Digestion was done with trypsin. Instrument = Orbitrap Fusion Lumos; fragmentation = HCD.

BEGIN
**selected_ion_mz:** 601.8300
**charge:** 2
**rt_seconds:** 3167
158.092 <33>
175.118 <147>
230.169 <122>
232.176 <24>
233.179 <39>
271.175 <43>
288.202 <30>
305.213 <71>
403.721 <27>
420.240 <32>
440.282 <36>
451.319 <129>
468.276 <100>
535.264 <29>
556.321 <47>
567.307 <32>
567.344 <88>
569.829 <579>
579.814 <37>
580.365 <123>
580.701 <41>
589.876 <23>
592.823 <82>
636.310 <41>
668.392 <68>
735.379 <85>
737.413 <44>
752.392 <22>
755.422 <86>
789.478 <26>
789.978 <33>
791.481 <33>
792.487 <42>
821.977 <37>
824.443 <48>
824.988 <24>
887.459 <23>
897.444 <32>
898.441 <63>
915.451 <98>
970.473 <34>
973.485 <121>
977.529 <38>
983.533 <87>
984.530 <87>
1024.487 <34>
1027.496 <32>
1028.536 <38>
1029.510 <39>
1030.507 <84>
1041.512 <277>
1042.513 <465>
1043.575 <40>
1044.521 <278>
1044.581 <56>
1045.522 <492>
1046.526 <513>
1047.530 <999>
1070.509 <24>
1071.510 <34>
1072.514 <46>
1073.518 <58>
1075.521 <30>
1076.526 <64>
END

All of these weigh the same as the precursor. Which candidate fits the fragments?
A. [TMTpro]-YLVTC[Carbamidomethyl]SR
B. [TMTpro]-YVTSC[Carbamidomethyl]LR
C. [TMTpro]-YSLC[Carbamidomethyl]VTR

Pick B, [TMTpro]-YVTSC[Carbamidomethyl]LR. b and y ions with a match: 4 for A, 11 for B and 6 for C.

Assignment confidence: 0.99
Ion assignments:
y1-NH3: 158.092
y1: 175.118
y2-NH3: 271.175
y2: 288.202
cleaved tag: 305.213
a1: 440.282
b1: 468.276
y4: 535.264
b2: 567.344
prec-H2O++: 592.823
y5: 636.310
b3: 668.392
y6: 735.379
b4-H2O: 737.413
b4: 755.422
a5: 887.459
b5-H2O: 897.444
b5: 915.451
b6: 1028.536